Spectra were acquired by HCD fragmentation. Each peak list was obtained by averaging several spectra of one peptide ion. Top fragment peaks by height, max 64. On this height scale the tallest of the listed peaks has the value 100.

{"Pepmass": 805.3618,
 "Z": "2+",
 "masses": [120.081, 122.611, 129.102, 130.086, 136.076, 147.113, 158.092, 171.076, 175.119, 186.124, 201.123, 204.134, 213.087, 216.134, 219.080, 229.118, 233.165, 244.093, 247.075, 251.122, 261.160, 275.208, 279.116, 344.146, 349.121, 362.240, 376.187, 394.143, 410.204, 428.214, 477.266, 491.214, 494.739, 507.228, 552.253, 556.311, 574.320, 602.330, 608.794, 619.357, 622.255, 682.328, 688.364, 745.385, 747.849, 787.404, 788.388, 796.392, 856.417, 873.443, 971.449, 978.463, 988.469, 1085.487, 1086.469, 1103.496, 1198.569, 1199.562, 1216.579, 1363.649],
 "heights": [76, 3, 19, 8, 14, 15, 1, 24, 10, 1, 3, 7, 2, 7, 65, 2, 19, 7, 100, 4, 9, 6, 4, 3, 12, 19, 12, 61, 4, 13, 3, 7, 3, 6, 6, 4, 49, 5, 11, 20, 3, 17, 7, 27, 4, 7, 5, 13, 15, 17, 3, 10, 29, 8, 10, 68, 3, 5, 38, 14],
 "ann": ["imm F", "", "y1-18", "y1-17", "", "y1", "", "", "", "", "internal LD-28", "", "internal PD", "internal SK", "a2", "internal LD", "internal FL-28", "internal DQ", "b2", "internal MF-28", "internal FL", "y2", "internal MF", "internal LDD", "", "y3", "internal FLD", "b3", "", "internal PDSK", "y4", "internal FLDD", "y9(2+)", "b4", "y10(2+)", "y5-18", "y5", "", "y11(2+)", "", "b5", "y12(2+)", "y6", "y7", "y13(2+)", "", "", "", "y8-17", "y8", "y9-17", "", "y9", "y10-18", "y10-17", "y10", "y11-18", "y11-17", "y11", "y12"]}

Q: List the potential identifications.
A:
1. DMFLDDQGNPDSKK: 99%

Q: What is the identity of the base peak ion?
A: Peak m/z 247.075 -> b2: the first 2 residues (DM), charge 1+.